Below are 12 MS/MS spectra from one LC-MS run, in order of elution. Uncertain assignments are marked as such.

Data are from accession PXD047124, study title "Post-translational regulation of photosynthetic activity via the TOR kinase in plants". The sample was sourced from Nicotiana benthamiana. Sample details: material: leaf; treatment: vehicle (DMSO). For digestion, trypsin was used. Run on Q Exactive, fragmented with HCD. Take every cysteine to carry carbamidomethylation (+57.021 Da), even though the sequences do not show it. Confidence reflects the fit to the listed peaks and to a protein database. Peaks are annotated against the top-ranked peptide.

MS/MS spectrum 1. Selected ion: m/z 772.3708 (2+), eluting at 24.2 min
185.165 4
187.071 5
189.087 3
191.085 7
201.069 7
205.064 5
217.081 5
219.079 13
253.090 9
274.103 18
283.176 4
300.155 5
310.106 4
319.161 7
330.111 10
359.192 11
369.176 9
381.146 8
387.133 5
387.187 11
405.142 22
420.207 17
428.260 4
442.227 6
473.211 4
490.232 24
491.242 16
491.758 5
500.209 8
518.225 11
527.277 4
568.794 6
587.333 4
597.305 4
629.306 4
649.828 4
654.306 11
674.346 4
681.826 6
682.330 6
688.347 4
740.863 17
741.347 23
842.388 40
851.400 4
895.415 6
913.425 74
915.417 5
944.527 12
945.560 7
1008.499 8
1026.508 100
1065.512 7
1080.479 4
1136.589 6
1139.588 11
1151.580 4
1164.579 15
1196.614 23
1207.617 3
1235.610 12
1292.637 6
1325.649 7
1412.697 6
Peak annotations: no ion series assigned
Top candidate: not identified

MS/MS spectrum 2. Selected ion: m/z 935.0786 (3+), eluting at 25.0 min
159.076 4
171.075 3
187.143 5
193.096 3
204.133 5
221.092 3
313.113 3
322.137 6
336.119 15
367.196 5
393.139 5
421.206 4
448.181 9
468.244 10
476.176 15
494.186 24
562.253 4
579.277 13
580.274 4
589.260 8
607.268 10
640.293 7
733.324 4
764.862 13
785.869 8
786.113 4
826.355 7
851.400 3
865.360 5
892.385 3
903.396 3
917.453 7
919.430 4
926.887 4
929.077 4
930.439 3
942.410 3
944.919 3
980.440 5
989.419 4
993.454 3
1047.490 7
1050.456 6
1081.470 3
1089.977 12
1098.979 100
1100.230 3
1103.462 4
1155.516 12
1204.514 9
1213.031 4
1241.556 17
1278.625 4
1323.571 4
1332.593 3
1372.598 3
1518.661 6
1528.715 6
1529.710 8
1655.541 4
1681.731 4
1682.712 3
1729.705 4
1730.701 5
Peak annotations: no ion series assigned
Top candidate: unidentified

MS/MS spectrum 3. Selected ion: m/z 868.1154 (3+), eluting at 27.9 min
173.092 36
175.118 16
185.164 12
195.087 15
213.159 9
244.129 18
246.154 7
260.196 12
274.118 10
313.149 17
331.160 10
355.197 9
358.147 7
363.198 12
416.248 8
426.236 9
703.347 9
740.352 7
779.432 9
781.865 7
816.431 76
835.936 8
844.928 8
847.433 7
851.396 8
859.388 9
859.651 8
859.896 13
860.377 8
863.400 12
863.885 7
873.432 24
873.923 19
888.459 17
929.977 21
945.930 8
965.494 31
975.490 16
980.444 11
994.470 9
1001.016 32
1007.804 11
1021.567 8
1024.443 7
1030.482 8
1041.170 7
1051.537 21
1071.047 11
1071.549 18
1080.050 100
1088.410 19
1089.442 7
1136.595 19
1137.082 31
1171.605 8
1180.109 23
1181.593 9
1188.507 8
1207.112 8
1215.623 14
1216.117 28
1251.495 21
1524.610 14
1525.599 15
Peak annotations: no ion series assigned
Top candidate: no confident match

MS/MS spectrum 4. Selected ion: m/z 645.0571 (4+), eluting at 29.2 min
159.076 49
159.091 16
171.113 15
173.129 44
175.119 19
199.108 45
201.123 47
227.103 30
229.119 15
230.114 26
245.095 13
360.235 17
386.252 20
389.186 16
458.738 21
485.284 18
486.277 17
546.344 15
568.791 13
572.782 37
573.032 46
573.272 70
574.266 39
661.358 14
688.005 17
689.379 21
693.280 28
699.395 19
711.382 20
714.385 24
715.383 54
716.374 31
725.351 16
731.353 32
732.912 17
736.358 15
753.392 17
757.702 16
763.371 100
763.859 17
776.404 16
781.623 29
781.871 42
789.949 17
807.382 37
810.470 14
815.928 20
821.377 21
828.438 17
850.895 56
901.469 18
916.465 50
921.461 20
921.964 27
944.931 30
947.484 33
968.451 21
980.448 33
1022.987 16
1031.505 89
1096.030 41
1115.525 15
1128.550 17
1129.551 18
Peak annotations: 693.280 y6 | 821.377 y7 +K | 968.451 y8 +F | 1115.525 y9 +F | 921.461 y15++ | 1031.505 y17++ +GY | 688.005 y17+++ | 1096.030 y18++ +E | 763.371 y19+++ +P | 572.782 y19++++ | 159.076 b2 +SA | 1022.987 y17-NH3++ | 573.032 y19++++ M+1 | 921.964 y15++ M+1
Top candidate: SAMPEGYVQERTIFFKDD[Dehydrated]GNYK
Reliability: long shot
Not ruled out: SAMPEGYVQERTIFFKD[Dehydrated]DGNYK (long shot)

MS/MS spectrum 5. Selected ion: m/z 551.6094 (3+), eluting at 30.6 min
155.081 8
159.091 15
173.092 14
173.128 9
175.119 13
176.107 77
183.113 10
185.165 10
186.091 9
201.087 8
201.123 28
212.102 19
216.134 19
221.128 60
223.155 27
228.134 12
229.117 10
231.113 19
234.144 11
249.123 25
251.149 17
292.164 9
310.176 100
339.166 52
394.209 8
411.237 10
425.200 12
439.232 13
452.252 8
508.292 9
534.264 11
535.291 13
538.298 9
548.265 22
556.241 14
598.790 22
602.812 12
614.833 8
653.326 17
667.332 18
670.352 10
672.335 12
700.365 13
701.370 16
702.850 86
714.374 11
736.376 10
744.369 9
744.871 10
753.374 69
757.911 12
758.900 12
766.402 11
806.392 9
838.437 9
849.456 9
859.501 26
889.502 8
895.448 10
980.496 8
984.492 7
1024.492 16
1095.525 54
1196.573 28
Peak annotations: 310.176 y2 +YK | 425.200 y3 +D | 556.241 y4 +M | 806.392 y6 +HI | 602.812 y9++ +ELR | 667.332 y10++ +E | 702.850 y11++ +A | 753.374 y12++ +T | 249.123 b2 +FT | 984.492 b8 | 744.369 y12-H2O++ | 744.871 y12-NH3++ | 231.113 b2-H2O | 221.128 a2 | 292.164 a3
Top candidate: FTAEELRHIMDYK
Reliability: likely
Not ruled out: nothing close

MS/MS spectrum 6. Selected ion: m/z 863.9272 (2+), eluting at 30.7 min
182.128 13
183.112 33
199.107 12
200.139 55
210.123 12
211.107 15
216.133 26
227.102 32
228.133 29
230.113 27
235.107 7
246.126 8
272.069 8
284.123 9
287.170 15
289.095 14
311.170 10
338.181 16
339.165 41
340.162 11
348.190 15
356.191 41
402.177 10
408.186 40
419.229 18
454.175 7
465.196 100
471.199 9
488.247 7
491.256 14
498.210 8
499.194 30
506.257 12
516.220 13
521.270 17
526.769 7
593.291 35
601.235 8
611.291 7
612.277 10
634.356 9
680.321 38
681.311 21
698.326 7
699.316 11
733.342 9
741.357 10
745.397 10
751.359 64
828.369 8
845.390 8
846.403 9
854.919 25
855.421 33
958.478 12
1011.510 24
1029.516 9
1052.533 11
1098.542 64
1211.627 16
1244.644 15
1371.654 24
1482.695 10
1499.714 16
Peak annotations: 465.196 y4 | 593.291 y5 +K | 680.321 y6 +S | 751.359 y7 +A | 1011.510 y9 +FI | 506.257 y9++ | 1098.542 y10 +S | 1211.627 y11 +I | 1371.654 y12 +C | 1499.714 y13 +Q | 228.133 b2 +QV | 356.191 b3 +Q | 516.220 b4 +C | 733.342 y7-H2O | 1482.695 y13-NH3 | 741.357 y13-H2O++ | 210.123 b2-H2O | 211.107 b2-NH3 | 338.181 b3-H2O | 339.165 b3-NH3 | 498.210 b4-H2O | 499.194 b4-NH3 | 611.291 b5-H2O | 612.277 b5-NH3 | 698.326 b6-H2O | 699.316 b6-NH3 | 845.390 b7-H2O | 958.478 b8-H2O | 1029.516 b9-H2O | 1244.644 b11-H2O | 200.139 a2 | 854.919 precursor-H2O++ | 199.107 int. PE-CO | 216.133 int. SK | 227.102 int. PE | 235.107 int. SF | 284.123 int. PEG | 287.170 int. ASK | 289.095 int. QC | 348.190 int. ISF | 402.177 int. QCI | 419.229 int. SFIA | 855.421 precursor-H2O++ M+1
Top candidate: QVQCISFIASKPEGY
Reliability: likely
Not ruled out: nothing close

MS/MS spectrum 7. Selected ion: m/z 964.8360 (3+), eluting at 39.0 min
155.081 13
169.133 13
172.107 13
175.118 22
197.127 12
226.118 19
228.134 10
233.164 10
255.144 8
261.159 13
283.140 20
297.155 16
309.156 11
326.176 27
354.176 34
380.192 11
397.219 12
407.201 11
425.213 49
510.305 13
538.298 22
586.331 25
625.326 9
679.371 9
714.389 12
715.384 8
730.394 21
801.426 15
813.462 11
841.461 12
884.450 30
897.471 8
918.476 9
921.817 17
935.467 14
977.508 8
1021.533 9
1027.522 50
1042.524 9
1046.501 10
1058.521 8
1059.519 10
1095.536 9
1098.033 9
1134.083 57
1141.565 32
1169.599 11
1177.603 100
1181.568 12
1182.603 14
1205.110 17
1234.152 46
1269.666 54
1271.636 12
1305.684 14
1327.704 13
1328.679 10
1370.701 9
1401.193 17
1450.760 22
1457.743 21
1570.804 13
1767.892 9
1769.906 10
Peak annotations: 175.118 y1 +R | 730.394 y6 | 801.426 y7 +A | 1027.522 y9 +PE | 1141.565 y10 +N | 1570.804 y14 | 1769.906 y16 +AQ | 977.508 y18++ +LA | 1134.083 y21++ +PSE | 1177.603 y22++ +S | 1269.666 y24++ +AI | 226.118 b3 +AGP | 283.140 b4 +G | 354.176 b5 +A | 425.213 b6 +A | 538.298 b7 +I | 625.326 b8 +S | 407.201 b6-H2O | 255.144 a4 | 397.219 a6 | 510.305 a7 | 155.081 int. GP | 169.133 int. PV-CO | 197.127 int. PV | 297.155 int. PGAA
Top candidate: AGPGAAISPSELAAQLSTQNPEAPVMLDR picked at isotope +1
Reliability: very likely
Not ruled out: nothing close

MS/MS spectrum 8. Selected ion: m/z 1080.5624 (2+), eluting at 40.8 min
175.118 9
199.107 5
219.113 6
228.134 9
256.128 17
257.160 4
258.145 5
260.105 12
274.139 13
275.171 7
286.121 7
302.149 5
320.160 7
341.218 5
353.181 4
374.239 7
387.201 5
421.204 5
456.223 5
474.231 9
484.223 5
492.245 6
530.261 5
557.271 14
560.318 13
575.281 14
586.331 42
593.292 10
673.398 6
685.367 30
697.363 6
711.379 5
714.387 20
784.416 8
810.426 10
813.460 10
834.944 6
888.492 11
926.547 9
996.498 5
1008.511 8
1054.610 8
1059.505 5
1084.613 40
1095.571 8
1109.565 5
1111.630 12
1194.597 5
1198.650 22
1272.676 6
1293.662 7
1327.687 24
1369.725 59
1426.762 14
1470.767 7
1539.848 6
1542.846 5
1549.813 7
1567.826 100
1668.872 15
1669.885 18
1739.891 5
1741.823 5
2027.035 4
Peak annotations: 275.171 y2 +QK | 374.239 y3 +V | 560.318 y4 +W | 673.398 y5 +I | 888.492 y7 +SQ | 1084.613 y9 +PV | 1272.676 y11 +GM | 1369.725 y12 +P | 685.367 y12++ | 1470.767 y13 +T | 1567.826 y14 +P | 784.416 y14++ | 1668.872 y15 +T | 834.944 y15++ | 274.139 b3 +SSV | 421.204 b4 +F | 492.245 b5 +A | 593.292 b6 +T | 257.160 y2-H2O | 258.145 y2-NH3 | 1549.813 y14-H2O | 256.128 b3-H2O | 474.231 b5-H2O | 575.281 b6-H2O | 199.107 int. TP | 219.113 int. FA | 228.134 int. VQ | 286.121 int. PGM | 302.149 int. FAT-H2O | 320.160 int. FAT | 353.181 int. PTPG | 484.223 int. PTPGM | 711.379 int. PVSQIW | 1669.885 y15 M+1
Top candidate: SSVFATPTPGMPVSQIWVQK
Reliability: likely
Not ruled out: nothing close

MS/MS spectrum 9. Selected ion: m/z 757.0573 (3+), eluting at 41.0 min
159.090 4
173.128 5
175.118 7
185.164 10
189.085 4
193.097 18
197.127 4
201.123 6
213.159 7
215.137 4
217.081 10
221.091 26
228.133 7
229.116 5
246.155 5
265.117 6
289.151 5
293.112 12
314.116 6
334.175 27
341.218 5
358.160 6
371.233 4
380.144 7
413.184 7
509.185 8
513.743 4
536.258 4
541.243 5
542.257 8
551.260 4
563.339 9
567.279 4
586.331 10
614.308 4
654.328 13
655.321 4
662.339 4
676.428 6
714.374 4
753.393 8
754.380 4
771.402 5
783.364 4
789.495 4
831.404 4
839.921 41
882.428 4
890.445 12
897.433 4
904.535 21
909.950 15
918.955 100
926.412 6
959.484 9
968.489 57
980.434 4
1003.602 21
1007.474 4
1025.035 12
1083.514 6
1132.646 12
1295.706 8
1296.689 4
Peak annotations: no ion series assigned
Top candidate: no confident match

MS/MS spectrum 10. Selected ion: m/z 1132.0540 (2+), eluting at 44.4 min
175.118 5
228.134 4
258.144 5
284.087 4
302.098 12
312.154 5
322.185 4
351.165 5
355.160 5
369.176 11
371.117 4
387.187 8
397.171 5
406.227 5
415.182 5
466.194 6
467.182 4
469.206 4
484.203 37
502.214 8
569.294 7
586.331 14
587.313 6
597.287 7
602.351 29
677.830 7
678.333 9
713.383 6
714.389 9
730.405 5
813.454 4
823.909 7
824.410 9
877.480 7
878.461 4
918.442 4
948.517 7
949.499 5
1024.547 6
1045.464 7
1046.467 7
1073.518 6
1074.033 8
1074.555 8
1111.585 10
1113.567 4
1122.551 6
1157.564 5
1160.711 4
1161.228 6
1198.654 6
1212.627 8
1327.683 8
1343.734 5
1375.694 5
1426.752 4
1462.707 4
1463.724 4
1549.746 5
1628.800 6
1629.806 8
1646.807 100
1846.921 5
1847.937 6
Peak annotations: 406.227 y4 | 602.351 y6 +PV | 730.405 y7 +Q | 877.480 y8 +F | 1024.547 y9 +F | 1111.585 y10 +S | 1212.627 y11 +T | 1375.694 y12 +Y | 1462.707 y13 +S | 1549.746 y14 +S | 1646.807 y15 +P | 823.909 y15++ | 1846.921 y17 +SI | 302.098 b3 +EDG | 415.182 b4 +I | 502.214 b5 +S | 713.383 y7-NH3 | 1628.800 y15-H2O | 284.087 b3-H2O | 397.171 b4-H2O | 484.203 b5-H2O | 597.287 b6-H2O | 387.187 a4 | 1122.551 precursor-NH3++ | 258.144 int. GIS | 714.389 y7-NH3 M+1 | 824.410 y15++ M+1 | 1629.806 y15-H2O M+1 | 1847.937 y17 M+1
Top candidate: EDGISIPSSYTSFFQPVTASK picked at isotope +2
Reliability: near certain
Not ruled out: nothing close

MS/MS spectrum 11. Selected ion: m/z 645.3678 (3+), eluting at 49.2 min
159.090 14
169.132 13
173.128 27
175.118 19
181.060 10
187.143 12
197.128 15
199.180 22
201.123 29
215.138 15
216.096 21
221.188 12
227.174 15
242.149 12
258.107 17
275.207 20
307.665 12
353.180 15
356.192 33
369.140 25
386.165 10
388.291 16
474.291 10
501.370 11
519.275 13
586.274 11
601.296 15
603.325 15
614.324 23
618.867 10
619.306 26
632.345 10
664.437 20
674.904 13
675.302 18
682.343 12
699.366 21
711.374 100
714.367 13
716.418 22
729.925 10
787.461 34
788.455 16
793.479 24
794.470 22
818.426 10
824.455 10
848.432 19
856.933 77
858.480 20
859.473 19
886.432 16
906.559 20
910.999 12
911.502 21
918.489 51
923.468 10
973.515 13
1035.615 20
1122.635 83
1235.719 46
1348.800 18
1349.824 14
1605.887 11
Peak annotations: no ion series assigned
Top candidate: no reliable match

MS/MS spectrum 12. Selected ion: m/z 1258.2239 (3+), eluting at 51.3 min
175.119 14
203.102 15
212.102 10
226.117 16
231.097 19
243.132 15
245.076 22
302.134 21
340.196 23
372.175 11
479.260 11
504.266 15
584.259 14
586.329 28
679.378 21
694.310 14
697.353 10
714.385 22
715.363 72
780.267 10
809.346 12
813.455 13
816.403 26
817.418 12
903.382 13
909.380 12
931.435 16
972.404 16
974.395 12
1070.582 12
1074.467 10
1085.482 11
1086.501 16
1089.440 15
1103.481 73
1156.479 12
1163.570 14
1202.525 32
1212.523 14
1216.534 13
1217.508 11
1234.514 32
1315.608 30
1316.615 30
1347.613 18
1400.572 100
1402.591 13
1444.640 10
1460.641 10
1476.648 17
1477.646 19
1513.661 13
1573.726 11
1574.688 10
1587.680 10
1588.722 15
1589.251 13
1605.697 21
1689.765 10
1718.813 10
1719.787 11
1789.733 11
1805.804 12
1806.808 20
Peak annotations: 504.266 y4 | 715.363 y6 +PN | 816.403 y7 +T | 931.435 y8 +D | 1103.481 y10 +GD | 1234.514 y11 +M | 1347.613 y12 +L | 1476.648 y13 +E | 1605.697 y14 +E | 1718.813 y15 +L | 1805.804 y16 +S | 231.097 b2 +TE | 302.134 b3 +A | 903.382 b8 | 1089.440 b10 +GE | 1202.525 b11 +I | 1315.608 b12 +I | 1444.640 b13 +E | 1573.726 b14 +E | 909.380 b16++ +DE | 1477.646 b26++ | 243.132 y2-H2O | 697.353 y6-H2O | 1085.482 y10-H2O | 1216.534 y11-H2O | 1217.508 y11-NH3 | 1587.680 y14-H2O | 974.395 b17-NH3++ | 1074.467 b19-NH3++ | 203.102 a2 | 212.102 int. PN | 245.076 int. ED | 340.196 int. PNK | 372.175 int. IEE | 1316.615 b12 M+1 | 1806.808 y16 M+1
Top candidate: TEAWDGKDGEIIEEDEFSLEELMGDDTPNKDEL picked at isotope +3
Reliability: near certain
Not ruled out: nothing close